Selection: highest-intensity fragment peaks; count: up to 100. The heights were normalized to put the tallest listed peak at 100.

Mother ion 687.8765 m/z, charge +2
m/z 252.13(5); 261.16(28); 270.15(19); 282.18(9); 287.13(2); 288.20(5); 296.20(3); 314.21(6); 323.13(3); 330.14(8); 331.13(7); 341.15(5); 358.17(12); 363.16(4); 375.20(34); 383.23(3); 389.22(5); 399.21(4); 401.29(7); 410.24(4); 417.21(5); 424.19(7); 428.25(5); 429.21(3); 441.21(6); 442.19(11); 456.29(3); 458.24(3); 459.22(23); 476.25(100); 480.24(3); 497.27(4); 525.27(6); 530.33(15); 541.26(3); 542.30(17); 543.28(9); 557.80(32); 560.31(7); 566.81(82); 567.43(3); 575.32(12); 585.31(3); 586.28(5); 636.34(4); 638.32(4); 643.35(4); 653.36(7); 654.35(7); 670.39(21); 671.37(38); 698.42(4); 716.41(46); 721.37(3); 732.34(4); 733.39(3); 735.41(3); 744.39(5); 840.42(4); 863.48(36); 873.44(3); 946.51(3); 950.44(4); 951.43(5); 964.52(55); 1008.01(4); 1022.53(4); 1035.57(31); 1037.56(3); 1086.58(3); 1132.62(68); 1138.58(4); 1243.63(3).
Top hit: LEPATFWELLR
Estimated confidence: 99%
Monoisotopic mass: 1373.7343 Da | Mass error: +3.0 ppm | Intensity explained: 47% | Cleavages seen: 8 of 10 | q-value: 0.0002 | Measured neutral mass: 1373.738 Da | Residues whose order the peaks leave open: L1-E2, L10-R11
Labelled peaks:
  252.13 int(PAT-H2O)
  270.15 int(PAT)
  288.20 y2
  401.29 y3
  417.21 int(PATF)
  429.21 int(WEL)
  530.33 y4
  542.30 int(WELL)
  557.80 y9-H2O++
  566.81 y9++
  716.41 y5
  732.34 int(PATFWE)
  863.48 y6
  946.51 y7-H2O
  964.52 y7
  1035.57 y8
  1132.62 y9

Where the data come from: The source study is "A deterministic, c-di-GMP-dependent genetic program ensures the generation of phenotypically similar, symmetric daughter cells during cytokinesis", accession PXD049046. Material from Myxococcus xanthus was analysed. Sample conditions: material: cells; treatment: biotin 100 µM and cephalexin 35 µg/ml; time: 4 h; medium: 1% CTT liquid medium; extract: streptavidin enrichment of biotinylated proteins, on-bead tryptic digest. Cleaved with trypsin. These are HCD spectra acquired on Orbitrap Exploris 480.